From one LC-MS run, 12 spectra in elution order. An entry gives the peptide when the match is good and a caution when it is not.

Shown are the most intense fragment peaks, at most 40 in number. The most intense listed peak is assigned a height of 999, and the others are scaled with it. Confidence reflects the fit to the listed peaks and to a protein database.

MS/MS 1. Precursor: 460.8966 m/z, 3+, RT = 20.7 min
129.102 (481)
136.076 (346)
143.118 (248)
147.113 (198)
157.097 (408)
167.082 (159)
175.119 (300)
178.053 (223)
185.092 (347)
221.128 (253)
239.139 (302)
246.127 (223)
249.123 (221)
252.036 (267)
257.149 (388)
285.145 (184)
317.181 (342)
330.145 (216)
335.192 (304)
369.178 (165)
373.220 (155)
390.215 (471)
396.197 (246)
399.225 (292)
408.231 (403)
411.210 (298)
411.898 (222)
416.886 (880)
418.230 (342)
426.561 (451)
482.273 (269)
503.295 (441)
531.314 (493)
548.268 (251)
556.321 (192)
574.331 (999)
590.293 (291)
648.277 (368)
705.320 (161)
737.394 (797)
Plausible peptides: not identified
Precursor neutral mass: 1379.668 Da

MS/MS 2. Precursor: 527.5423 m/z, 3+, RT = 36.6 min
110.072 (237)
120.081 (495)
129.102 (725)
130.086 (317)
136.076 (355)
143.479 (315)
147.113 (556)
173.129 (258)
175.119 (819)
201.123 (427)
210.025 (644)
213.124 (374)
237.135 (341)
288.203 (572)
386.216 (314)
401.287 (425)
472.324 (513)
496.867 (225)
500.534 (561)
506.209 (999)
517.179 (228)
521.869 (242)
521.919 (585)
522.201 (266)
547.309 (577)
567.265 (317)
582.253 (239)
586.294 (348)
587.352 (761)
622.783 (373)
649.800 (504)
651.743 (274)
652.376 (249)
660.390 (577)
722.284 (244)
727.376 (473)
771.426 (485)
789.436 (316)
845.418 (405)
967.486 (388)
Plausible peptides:
#1 M[Oxidation]LEDDVFEDTANK with a calcium ion in place of two protons (+37.947 Da); the site is not settled [0.25]
Precursor neutral mass: 1579.605 Da
Fragment matches: [(147.113, "y1"), (129.102, "y1-H2O"), (130.086, "y1-NH3"), (651.743, "y11-H2O^2"), (506.209, "precursor-CH4SO^3"), (521.869, "precursor-NH3^3"), (120.081, "imm. F"), (522.201, "precursor-NH3^3 isotope")]

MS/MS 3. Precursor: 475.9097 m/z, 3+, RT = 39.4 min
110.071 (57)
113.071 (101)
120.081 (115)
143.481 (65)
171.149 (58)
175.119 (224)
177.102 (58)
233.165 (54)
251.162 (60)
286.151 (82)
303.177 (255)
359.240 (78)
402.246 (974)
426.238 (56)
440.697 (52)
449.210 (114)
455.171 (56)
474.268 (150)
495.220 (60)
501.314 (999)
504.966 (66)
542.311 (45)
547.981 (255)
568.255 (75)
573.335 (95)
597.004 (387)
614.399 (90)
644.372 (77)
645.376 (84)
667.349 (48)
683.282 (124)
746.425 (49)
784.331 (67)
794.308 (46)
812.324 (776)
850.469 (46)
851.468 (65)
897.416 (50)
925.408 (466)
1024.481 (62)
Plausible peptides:
#1 GMEHLDEIVVQR [0.99]
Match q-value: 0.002
Precursor neutral mass: 1424.707 Da
Fragment matches: [(175.119, "y1"), (303.177, "y2"), (402.246, "y3"), (501.314, "y4"), (251.162, "y4^2"), (614.399, "y5"), (455.171, "b4"), (568.255, "b5"), (683.282, "b6"), (812.324, "b7"), (925.408, "b8"), (1024.481, "b9"), (286.151, "y2-NH3"), (794.308, "b7-H2O"), (784.331, "a7"), (897.416, "a8"), (495.220, "EHLD internal"), (110.071, "imm. H")]

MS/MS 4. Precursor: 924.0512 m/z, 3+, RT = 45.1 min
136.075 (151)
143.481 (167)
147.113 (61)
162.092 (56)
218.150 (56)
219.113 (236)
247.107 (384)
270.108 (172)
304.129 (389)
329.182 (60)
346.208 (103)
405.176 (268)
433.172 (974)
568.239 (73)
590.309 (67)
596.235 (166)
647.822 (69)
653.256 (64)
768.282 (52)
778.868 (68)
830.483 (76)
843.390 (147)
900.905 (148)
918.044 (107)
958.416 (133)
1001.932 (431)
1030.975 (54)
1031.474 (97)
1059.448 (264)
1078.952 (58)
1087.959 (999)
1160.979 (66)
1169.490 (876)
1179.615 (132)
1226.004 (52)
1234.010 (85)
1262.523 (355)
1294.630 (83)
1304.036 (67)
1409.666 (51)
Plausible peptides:
#1 [Delta:H(2)C(2)]-YGGEYGDSDDEFDDSFDRQSIQAK [0.90]
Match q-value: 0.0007
Precursor neutral mass: 2769.132 Da
Fragment matches: [(147.113, "y1"), (218.150, "y2"), (346.208, "y3"), (830.483, "y7"), (1179.615, "y10"), (590.309, "y10^2"), (1294.630, "y11"), (647.822, "y11^2"), (1409.666, "y12"), (778.868, "y13^2"), (843.390, "y14^2"), (900.905, "y15^2"), (958.416, "y16^2"), (1001.932, "y17^2"), (1059.448, "y18^2"), (1087.959, "y19^2"), (1169.490, "y20^2"), (1234.010, "y21^2"), (1262.523, "y22^2"), (247.107, "b2"), (304.129, "b3"), (433.172, "b4"), (596.235, "b5"), (653.256, "b6"), (768.282, "b7"), (329.182, "y3-NH3"), (1078.952, "y19-H2O^2"), (1160.979, "y20-NH3^2"), (162.092, "a1"), (219.113, "a2"), (405.176, "a4"), (568.239, "a5"), (918.044, "precursor-H2O^3"), (136.075, "imm. Y")]

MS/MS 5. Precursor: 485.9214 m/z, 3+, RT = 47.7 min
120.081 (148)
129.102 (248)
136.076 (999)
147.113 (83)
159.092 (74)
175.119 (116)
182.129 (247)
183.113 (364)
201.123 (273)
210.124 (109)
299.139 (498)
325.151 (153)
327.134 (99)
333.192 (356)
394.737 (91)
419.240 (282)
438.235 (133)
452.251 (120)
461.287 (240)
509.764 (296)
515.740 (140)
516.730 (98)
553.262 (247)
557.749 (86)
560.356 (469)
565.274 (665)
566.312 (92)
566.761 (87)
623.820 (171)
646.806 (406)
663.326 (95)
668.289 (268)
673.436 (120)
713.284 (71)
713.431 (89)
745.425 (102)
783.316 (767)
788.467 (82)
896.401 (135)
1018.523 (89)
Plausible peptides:
#1 QVD[Dehydrated]LDDDIVKWK [0.55]
Precursor neutral mass: 1454.742 Da
Fragment matches: [(147.113, "y1"), (333.192, "y2"), (461.287, "y3"), (560.356, "y4"), (673.436, "y5"), (788.467, "y6"), (394.737, "y6^2"), (452.251, "y7^2"), (1018.523, "y8"), (509.764, "y8^2"), (325.151, "b3"), (438.235, "b4"), (553.262, "b5"), (668.289, "b6"), (783.316, "b7"), (896.401, "b8"), (129.102, "y1-H2O"), (210.124, "b2-H2O"), (646.806, "b11-NH3^2"), (159.092, "imm. W")]

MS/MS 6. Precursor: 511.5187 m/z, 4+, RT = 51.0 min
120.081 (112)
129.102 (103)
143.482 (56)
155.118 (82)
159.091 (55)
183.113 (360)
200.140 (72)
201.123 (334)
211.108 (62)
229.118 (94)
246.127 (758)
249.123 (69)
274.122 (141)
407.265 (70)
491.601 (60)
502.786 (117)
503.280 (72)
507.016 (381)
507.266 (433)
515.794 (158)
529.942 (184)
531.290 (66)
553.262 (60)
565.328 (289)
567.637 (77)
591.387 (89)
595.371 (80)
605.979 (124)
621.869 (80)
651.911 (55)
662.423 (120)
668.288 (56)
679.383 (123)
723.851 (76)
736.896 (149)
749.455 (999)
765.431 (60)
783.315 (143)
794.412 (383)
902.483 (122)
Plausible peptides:
#1 QVDLDDDIVKWK[Carbamidomethyl]DIQR [0.70]
Precursor neutral mass: 2042.046 Da
Fragment matches: [(531.290, "y4"), (902.483, "y6"), (515.794, "y7^2"), (565.328, "y8^2"), (621.869, "y9^2"), (679.383, "y10^2"), (736.896, "y11^2"), (491.601, "y11^3"), (794.412, "y12^2"), (529.942, "y12^3"), (567.637, "y13^3"), (605.979, "y14^3"), (211.108, "b2-NH3"), (553.262, "b5-H2O"), (668.288, "b6-H2O"), (783.315, "b7-H2O"), (200.140, "a2"), (507.016, "precursor-H2O^4"), (507.266, "precursor-NH3^4"), (201.123, "DL-CO internal"), (229.118, "DL internal"), (159.091, "imm. W")]

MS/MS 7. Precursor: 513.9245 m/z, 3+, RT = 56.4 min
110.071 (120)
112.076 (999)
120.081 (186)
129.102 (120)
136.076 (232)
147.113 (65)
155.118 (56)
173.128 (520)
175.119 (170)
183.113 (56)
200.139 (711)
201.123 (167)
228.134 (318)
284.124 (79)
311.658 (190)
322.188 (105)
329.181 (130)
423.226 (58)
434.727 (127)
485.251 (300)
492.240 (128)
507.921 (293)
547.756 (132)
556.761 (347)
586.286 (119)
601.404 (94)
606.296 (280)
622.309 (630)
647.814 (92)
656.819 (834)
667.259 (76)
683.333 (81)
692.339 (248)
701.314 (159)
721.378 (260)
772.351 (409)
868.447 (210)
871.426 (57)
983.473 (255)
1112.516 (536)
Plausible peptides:
#1 K[Formyl]ATVEDFVHYFR [0.85]
Precursor neutral mass: 1538.752 Da
Fragment matches: [(175.119, "y1"), (322.188, "y2"), (485.251, "y3"), (622.309, "y4"), (311.658, "y4^2"), (721.378, "y5"), (868.447, "y6"), (434.727, "y6^2"), (983.473, "y7"), (492.240, "y7^2"), (1112.516, "y8"), (556.761, "y8^2"), (606.296, "y9^2"), (656.819, "y10^2"), (692.339, "y11^2"), (228.134, "b2"), (329.181, "b3"), (683.333, "b11^2"), (547.756, "y8-H2O^2"), (647.814, "y10-H2O^2"), (129.102, "a1"), (200.139, "a2"), (507.921, "precursor-H2O^3"), (173.128, "TV-CO internal"), (183.113, "TV-H2O internal"), (201.123, "TV internal"), (110.071, "imm. H"), (120.081, "imm. F"), (136.076, "imm. Y")]

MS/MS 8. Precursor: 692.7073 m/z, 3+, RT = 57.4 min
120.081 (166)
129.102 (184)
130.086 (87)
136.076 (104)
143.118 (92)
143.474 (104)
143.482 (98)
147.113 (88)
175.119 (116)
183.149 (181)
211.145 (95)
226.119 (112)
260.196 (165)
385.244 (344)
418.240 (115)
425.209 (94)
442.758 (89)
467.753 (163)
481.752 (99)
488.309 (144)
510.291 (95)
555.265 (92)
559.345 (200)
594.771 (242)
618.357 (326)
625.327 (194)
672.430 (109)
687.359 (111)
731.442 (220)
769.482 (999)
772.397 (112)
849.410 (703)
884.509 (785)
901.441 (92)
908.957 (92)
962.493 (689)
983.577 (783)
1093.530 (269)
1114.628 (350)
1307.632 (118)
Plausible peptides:
#1 IDGK[Carbamidomethyl]TYNIMVDPIAVEIK [0.35]
#2 [Carbamidomethyl]-IDGKTYNIMVDPIAVEIK [0.20]
#3 ID[Carbamidomethyl]GKTYNIMVDPIAVEIK [0.15]
Precursor neutral mass: 2075.100 Da
Fragment matches, assuming the first: [(147.113, "y1"), (260.196, "y2"), (488.309, "y4"), (559.345, "y5"), (672.430, "y6"), (769.482, "y7"), (385.244, "y7^2"), (884.509, "y8"), (442.758, "y8^2"), (983.577, "y9"), (849.410, "b7"), (425.209, "b7^2"), (962.493, "b8"), (481.752, "b8^2"), (1093.530, "b9"), (1307.632, "b11"), (908.957, "b16^2"), (129.102, "y1-H2O"), (130.086, "y1-NH3"), (183.149, "PI-CO internal"), (211.145, "PI internal"), (510.291, "PIAVE internal"), (136.076, "imm. Y")]

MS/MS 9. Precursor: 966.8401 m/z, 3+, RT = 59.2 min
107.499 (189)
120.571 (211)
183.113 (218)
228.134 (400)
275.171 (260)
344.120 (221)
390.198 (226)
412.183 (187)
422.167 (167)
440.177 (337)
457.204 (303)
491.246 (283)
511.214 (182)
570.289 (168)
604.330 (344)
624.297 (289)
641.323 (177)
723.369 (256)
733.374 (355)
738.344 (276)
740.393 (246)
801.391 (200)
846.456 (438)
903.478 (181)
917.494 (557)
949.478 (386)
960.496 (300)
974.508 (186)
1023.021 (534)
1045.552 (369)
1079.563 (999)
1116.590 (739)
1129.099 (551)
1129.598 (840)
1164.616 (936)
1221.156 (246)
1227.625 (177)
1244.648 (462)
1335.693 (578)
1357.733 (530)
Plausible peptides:
#1 LNGGDIAVLC[Carbamidomethyl]QDK[Carboxymethyl]VLQAQALELTDAGK [0.35]
Precursor neutral mass: 2897.498 Da
Fragment matches: [(275.171, "y3"), (390.198, "y4"), (491.246, "y5"), (604.330, "y6"), (733.374, "y7"), (846.456, "y8"), (917.494, "y9"), (1045.552, "y10"), (1116.590, "y11"), (1244.648, "y12"), (1357.733, "y13"), (1129.598, "y20^2"), (228.134, "b2"), (457.204, "b5"), (570.289, "b6"), (641.323, "b7"), (740.393, "b8"), (1227.625, "y12-NH3"), (440.177, "b5-NH3"), (624.297, "b7-NH3"), (723.369, "b8-NH3"), (344.120, "NGGD internal")]

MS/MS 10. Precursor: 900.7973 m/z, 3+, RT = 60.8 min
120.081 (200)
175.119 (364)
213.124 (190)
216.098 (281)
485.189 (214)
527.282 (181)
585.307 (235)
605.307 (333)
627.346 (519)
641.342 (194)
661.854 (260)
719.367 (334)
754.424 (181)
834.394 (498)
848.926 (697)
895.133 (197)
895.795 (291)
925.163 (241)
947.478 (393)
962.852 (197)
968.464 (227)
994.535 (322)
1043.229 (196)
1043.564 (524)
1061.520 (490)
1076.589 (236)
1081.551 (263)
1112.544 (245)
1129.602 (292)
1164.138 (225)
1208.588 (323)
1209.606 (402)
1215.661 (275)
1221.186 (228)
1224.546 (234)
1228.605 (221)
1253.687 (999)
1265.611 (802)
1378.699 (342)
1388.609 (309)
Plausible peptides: unassigned
Precursor neutral mass: 2699.370 Da

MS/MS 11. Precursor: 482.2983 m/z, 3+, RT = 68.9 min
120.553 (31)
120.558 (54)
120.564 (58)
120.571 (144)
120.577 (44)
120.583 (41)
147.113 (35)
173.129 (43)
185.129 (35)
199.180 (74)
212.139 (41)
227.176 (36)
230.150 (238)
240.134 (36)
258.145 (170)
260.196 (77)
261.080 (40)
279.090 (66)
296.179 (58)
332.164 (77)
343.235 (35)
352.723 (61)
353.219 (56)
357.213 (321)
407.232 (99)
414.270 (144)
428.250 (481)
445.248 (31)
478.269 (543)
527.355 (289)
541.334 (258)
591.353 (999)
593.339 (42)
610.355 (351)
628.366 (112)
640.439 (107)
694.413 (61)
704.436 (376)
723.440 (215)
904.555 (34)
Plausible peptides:
#1 [Carbamidomethyl]-SLVALSLILAM[Oxidation]LK [0.75]
Precursor neutral mass: 1443.873 Da
Fragment matches: [(147.113, "y1"), (260.196, "y2"), (407.232, "y3"), (478.269, "y4"), (591.353, "y5"), (296.179, "y5^2"), (704.436, "y6"), (352.723, "y6^2"), (904.555, "y8"), (258.145, "b2"), (357.213, "b3"), (428.250, "b4"), (541.334, "b5"), (628.366, "b6"), (343.235, "y3-CH4SO"), (414.270, "y4-CH4SO"), (527.355, "y5-CH4SO"), (640.439, "y6-CH4SO"), (240.134, "b2-H2O"), (610.355, "b6-H2O"), (723.440, "b7-H2O"), (230.150, "a2"), (185.129, "AL internal"), (199.180, "LI-CO internal"), (227.176, "LI internal"), (332.164, "LAM[Oxidation] internal"), (445.248, "ILAM[Oxidation] internal")]

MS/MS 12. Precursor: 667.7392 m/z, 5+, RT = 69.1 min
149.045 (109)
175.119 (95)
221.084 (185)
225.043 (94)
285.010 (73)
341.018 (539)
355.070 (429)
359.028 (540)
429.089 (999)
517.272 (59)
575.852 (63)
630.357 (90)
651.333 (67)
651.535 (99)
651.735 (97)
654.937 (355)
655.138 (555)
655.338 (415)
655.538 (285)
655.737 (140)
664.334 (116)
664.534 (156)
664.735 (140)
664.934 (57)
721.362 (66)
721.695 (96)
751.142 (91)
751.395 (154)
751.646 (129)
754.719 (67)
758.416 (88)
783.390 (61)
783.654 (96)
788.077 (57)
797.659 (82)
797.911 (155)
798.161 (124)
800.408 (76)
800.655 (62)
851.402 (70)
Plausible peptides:
#1 M[Oxidation]GETVRPSSIVSFLLHIANENNLQIVQDR with a potassium ion in place of a proton (+37.956 Da) (unlocalised) [0.40]
Precursor neutral mass: 3333.660 Da
Fragment matches: [(175.119, "y1"), (517.272, "y4"), (630.357, "y5"), (758.416, "y6"), (851.402, "y14^2"), (721.362, "y18^3"), (654.937, "precursor-CH4SO^5"), (664.334, "precursor-NH3^5"), (655.138, "precursor-CH4SO^5 isotope"), (655.338, "precursor-CH4SO^5 2nd isotope"), (655.538, "precursor-CH4SO^5 3rd isotope"), (664.534, "precursor-NH3^5 isotope"), (664.735, "precursor-NH3^5 2nd isotope"), (664.934, "precursor-NH3^5 3rd isotope"), (721.695, "y18^3 isotope")]

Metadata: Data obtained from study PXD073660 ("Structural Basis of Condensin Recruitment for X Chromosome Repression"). The sample was taken from Caenorhabditis elegans. The study asks how the C. elegans dosage compensation condensin IDC is recruited to the X chromosomes and identifies SDC-3 as an adaptor binding the DPY-27 elbow. Purified recombinant condensin IDC subcomplexes and SDC-3 fragments were cross-linked with BS3 and analysed by cross-linking mass spectrometry to support cryo-EM structural modelling. Conditions of this sample: treatment: BS3 cross-linking; dose: 0.5 mM BS3; extract: in-gel trypsin digest of cross-linked bands. Digestion protease: trypsin. For these measurements the instrument was Orbitrap Ascend.